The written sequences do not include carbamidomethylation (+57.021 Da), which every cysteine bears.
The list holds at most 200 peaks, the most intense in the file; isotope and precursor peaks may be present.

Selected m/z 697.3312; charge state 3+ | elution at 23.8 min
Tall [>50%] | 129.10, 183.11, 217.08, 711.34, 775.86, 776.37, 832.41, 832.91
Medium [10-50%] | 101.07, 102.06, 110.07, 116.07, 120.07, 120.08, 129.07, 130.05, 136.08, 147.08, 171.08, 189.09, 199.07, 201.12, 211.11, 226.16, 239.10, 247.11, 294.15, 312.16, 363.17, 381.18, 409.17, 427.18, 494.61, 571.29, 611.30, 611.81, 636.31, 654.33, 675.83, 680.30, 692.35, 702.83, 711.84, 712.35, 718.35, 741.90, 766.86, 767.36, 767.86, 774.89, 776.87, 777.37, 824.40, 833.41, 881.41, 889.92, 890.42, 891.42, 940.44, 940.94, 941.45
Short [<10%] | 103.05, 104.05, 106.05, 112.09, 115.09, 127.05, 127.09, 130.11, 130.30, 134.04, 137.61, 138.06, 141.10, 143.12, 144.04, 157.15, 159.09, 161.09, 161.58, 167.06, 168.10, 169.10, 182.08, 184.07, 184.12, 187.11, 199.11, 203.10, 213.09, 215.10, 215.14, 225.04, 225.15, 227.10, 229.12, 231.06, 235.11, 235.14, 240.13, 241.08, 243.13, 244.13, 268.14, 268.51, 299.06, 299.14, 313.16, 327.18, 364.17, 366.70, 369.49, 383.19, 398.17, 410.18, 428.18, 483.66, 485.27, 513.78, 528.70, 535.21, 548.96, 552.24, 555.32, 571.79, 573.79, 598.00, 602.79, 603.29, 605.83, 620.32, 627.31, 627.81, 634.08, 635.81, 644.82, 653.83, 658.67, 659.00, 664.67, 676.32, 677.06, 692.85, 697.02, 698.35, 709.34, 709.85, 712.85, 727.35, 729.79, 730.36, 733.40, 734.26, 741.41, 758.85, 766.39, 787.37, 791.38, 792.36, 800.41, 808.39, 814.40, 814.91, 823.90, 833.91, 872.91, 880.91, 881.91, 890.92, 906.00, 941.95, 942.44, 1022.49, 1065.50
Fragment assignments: 134.04 [y1]; 552.24 [y4]; 680.30 [y5]; 808.39 [y6]; 1065.50 [y8]; 611.30 [y9(2+)]; 675.83 [y10(2+)]; 711.34 [y11(2+)]; 775.86 [y12(2+)]; 832.41 [y13(2+)]; 889.92 [y14(2+)]; 940.44 [y15(2+)]; 211.11 [b2]; 312.16 [b3]; 427.18 [b4]; 535.21 [y4-NH3]; 791.38 [y6-NH3]; 602.79 [y9-NH3(2+)]; 702.83 [y11-NH3(2+)]; 766.86 [y12-H2O(2+)]; 823.90 [y13-NH3(2+)]; 880.91 [y14-H2O(2+)]; 881.41 [y14-NH3(2+)]; 294.15 [b3-H2O]; 409.17 [b4-H2O]; 183.11 [a2]; 189.09 [int TD-CO]; 199.07 [int TD-H2O]; 201.12 [int VT]; 215.14 [int LE-CO]; 217.08 [int TD]; 229.12 [int DL]; 243.13 [int LE]; 101.07 [imm Q]; 102.06 [imm E]; 112.09 [imm R-NH3]; 120.08 [imm F]; 184.12 [a2 M+1]; 313.16 [b3 M+1]; 410.18 [b4-H2O M+1]; 428.18 [b4 M+1]; 611.81 [y9(2+) M+1]; 676.32 [y10(2+) M+1]; 711.84 [y11(2+) M+1]; 712.35 [y11(2+) M+2]; 712.85 [y11(2+) M+3]; 767.36 [y12-H2O(2+) M+1]; 767.86 [y12-H2O(2+) M+2]; 776.37 [y12(2+) M+1]; 776.87 [y12(2+) M+2]; 777.37 [y12(2+) M+3]; 824.40 [y13-NH3(2+) M+1]; 832.91 [y13(2+) M+1]; 833.41 [y13(2+) M+2]; 833.91 [y13(2+) M+3]; 881.91 [y14-NH3(2+) M+1]; 890.42 [y14(2+) M+1]; 890.92 [y14(2+) M+2]; 891.42 [y14(2+) M+3]; 940.94 [y15(2+) M+1]; 941.45 [y15(2+) M+2]; 941.95 [y15(2+) M+3]
Proposed peptide: (pyro)-QVTDLEAEREQKQRDFD
Match probability: 99%
Mods: cyclisation to pyroglutamate on the N-terminus | Chemical formula: C87H136N26O34 | Calculated mass: 2088.9712 Da | Explained intensity: 65% | Bond coverage: 12 of 16 | Protein match: TNFAIP3-interacting protein 1 (TNIP1, Q15025) | Species: Homo sapiens | Measured neutral mass: 2088.972 Da | Residues the ladder does not order: Q1-V2, E10-Q11, R14-F16

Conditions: The biological material was derived from Homo sapiens. Sample details: strain: EBV-transformed B-lymphoblastoid cell line; material: cells; medium: RPMI with 10% fetal calf serum; extract: HLA-DQ bound peptides, anti-DQ affinity purification and acid elution; method: nano-LC C18, Q Exactive data-dependent acquisition, positive mode. Fragmentation used: HCD.